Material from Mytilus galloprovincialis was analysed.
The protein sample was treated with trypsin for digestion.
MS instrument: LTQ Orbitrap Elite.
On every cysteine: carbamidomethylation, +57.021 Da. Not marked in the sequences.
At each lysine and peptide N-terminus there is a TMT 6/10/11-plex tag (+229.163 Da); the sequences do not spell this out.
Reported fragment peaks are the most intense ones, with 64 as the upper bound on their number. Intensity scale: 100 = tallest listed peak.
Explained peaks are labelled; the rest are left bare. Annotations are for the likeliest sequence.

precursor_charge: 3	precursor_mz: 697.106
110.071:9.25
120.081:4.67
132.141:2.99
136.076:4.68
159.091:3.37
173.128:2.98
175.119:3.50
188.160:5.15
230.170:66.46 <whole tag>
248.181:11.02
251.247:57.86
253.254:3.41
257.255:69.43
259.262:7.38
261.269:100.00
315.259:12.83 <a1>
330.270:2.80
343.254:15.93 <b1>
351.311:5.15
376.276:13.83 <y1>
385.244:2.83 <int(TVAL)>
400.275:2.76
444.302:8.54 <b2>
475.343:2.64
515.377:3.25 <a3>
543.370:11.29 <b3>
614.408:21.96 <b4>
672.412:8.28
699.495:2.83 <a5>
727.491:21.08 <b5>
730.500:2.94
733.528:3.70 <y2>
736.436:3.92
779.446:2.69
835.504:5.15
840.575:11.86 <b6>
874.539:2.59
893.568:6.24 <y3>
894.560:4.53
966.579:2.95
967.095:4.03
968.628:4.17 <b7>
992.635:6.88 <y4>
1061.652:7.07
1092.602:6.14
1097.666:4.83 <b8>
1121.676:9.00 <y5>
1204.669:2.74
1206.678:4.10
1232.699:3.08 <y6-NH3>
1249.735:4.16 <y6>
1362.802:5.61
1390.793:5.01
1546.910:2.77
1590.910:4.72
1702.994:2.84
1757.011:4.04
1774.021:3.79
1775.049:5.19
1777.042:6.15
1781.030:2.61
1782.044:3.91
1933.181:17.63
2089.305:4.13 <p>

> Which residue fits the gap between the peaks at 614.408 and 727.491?
The gap comes to 113.083. The residue that fits is leucine or isoleucine (L/I), residue mass 113.084.

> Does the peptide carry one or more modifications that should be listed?
No, there is none to report.

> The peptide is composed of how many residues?
12 residues.

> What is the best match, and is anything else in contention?
LTVALLQEVCKK
Confidence: 99%

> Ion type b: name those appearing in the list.
b1, b2, b3, b4, b5, b6, b7 and b8.

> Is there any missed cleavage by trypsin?
Count: 1. Location: after K11.

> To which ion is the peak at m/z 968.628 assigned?
The peak at m/z 968.628 comes from b7, that is, the first 7 residues (LTVALLQ), charge 1+.

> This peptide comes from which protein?
DNA helicase (MGAL_10B081820, A0A8B6G8E2), residues 568 to 579.